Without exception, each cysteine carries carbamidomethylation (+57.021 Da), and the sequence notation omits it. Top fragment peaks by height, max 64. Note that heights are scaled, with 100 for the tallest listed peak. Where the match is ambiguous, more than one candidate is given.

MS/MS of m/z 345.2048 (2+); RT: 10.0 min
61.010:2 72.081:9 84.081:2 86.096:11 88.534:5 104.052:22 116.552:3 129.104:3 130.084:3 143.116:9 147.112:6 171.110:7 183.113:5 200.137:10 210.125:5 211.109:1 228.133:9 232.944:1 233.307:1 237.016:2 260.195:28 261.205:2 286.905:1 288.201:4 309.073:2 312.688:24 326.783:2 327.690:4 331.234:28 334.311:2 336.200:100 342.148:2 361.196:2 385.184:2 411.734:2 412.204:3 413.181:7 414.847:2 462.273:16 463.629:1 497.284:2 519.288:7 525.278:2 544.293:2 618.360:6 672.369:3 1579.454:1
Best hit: AVGPAFK [0.95]
Mods: none
Chemical formula: C33H52N8O8
Calculated monoisotopic mass: 688.3908 Da
Share of listed intensity explained: 51%
Cleavages seen: 4 of 6
Observed mass: 688.395 Da
Fragment ions: 72.081 [Imm-V]; 84.081 [Imm-K-NH3]; 130.084 [y1-NH3]; 143.116 [a2]; 147.112 [y1]; 171.110 [b2]; 200.137 [a3]; 210.125 [b3-H2O]; 228.133 [b3]; 336.200 [parent-H2O++]; 462.273 [y4]; 519.288 [y5]; 525.278 [b6-H2O]; 618.360 [y6]

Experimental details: Protein digestion was performed with trypsin. Tandem mass spectra were obtained by CID.